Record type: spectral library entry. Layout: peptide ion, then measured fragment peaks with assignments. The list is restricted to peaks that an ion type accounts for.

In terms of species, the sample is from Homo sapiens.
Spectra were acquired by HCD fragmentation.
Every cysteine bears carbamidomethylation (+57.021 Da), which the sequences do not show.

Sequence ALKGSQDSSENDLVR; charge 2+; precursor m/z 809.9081
157.134,14 <a2>
175.119,19 <y1>
185.129,6 <b2>
186.124,2 <internal-KG>
242.187,8 <internal-LK>
273.156,2 <internal-KGS>
274.188,6 <y2>
295.215,2 <b3-H2O>
313.224,4 <b3>
352.235,6 <b4-H2O>
370.246,14 <b4>
387.273,25 <y3>
439.267,2 <b5-H2O>
457.278,9 <b5>
502.301,4 <y4>
585.338,6 <b6>
599.320,2 <y5-NH3>
616.348,9 <y5>
700.366,11 <b7>
708.842,6 <y13-H2O²⁺>
709.337,13 <y13-NH3²⁺>
717.846,92 <y13²⁺>
745.385,6 <y6>
774.386,11 <y14²⁺>
800.904,13 <p-H2O²⁺>
801.397,22 <p-NH3²⁺>
832.416,9 <y7>
919.449,48 <y8>
1034.476,29 <y9>
1144.528,2 <y10-H2O>
1145.512,6 <y10-NH3>
1162.528,15 <y10>
1232.547,9 <b12>
1249.571,20 <y11>
1288.580,5 <y12-H2O>
1289.584,5 <y12-H2O 13C>
1306.591,100 <y12>
1434.684,7 <y13>
Estimated confidence: near certain, 99%

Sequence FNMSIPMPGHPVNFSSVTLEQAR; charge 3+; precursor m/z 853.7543
110.071,26 <imm H>
120.081,50 <imm F>
175.119,8 <y1>
201.105,7 <internal-PM-CO>
229.100,9 <internal-PM>
234.123,9 <a2>
245.092,13 <b2-NH3>
246.091,9 <internal-NM>
262.118,98 <b2>
292.140,37 <internal-PGH>
374.214,9 <y3>
393.158,15 <b3>
423.179,5 <internal-MPGH>
462.179,36 <b4-H2O>
480.190,13 <b4>
488.261,5 <internal-PGHPV>
503.258,7 <y4>
520.233,45 <internal-PMPGH>
575.264,9 <b5-H2O>
616.343,5 <y5>
717.387,13 <y6>
724.384,7 <y13²⁺>
783.902,10 <y14-H2O²⁺>
792.908,11 <y14²⁺>
861.437,6 <y16-NH3²⁺>
869.946,100 <y16²⁺>
903.488,8 <y8>
935.466,9 <y17²⁺>
975.482,6 <y18-NH3²⁺>
983.992,81 <y18²⁺>
990.521,14 <y9>
1040.535,9 <y19²⁺>
1084.052,7 <y20²⁺>
1137.586,9 <y10>
1149.573,5 <y21²⁺>
1251.631,13 <y11>
1350.696,5 <y12>
1447.752,69 <y13>
Estimated confidence: near certain, 99%

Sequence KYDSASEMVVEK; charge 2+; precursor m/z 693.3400
129.104,100 <y1-H2O>
130.089,15 <y1-NH3>
136.078,6 <imm Y>
147.115,26 <y1>
201.127,12 <internal-VE-CO>
229.122,34 <internal-VE>
258.148,28 <y2-H2O>
274.160,3 <b2-H2O>
276.160,36 <y2>
292.170,7 <b2>
348.127,4 <internal-SEM>
375.228,32 <y3>
407.199,15 <b3>
605.344,7 <y5>
781.345,13 <b7>
821.415,12 <y7>
892.455,6 <y8>
912.387,23 <b8>
979.495,23 <y9>
1011.465,24 <b9>
1076.525,5 <y10-H2O>
1094.516,43 <y10>
1110.532,15 <b10>
1239.573,14 <b11>
1257.586,36 <y11>
Estimated confidence: near certain, 99%

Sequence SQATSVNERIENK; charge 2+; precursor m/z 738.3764
129.102,18 <y1-H2O>
130.087,9 <y1-NH3>
147.113,15 <y1>
173.092,5 <internal-AT>
188.103,4 <a2>
199.072,11 <b2-NH3>
216.098,100 <b2>
244.129,5 <y2-NH3>
261.156,28 <y2>
270.108,5 <b3-NH3>
287.135,39 <b3>
370.173,5 <b4-H2O>
372.190,4 <y3-H2O>
388.184,9 <b4>
390.198,5 <y3>
457.205,6 <b5-H2O>
556.271,5 <b6-H2O>
595.312,13 <y10²⁺>
621.822,4 <y11-H2O²⁺>
630.831,26 <y11²⁺>
642.363,6 <y5-NH3>
659.388,9 <y5>
685.855,3 <y12-H2O²⁺>
686.350,5 <y12-NH3²⁺>
729.370,24 <p-H2O²⁺>
729.870,31 <p-NH3²⁺>
788.424,6 <y6>
885.446,6 <y7-NH3>
902.468,23 <y7>
973.473,5 <b9>
984.512,4 <y8-NH3>
1001.540,17 <y8>
1071.546,6 <y9-NH3>
1086.552,5 <b10>
1088.571,38 <y9>
1189.616,37 <y10>
1215.598,18 <b11>
1242.637,4 <y11-H2O>
1243.633,9 <y11-NH3>
1260.654,45 <y11>
Estimated confidence: near certain, 99%

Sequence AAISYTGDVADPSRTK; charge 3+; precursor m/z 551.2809
115.087,27 <a2>
129.102,21 <y1-H2O>
130.086,14 <y1-NH3>
136.076,24 <imm Y>
143.082,22 <b2>
147.113,27 <y1>
157.134,10 <internal-AI-CO>
159.077,6 <internal-TG>
173.129,14 <internal-IS-CO>
185.129,5 <internal-AI>
201.124,15 <internal-IS>
223.108,29 <internal-SY-CO>
237.123,5 <internal-YT-CO>
251.102,15 <internal-SY>
256.166,7 <b3>
265.118,6 <internal-YT>
274.103,19 <internal-TGD>
294.677,10 <y5²⁺>
437.167,5 <internal-YTGD>
523.269,10 <y10²⁺>
573.791,26 <y11²⁺>
588.347,100 <y5>
655.322,17 <y12²⁺>
689.831,9 <y13-H2O²⁺>
698.838,41 <y13²⁺>
703.373,19 <y6>
755.381,9 <y14²⁺>
774.410,33 <y7>
873.481,12 <y8>
1045.528,17 <y10>
1146.571,16 <y11>
Estimated confidence: near certain, 99%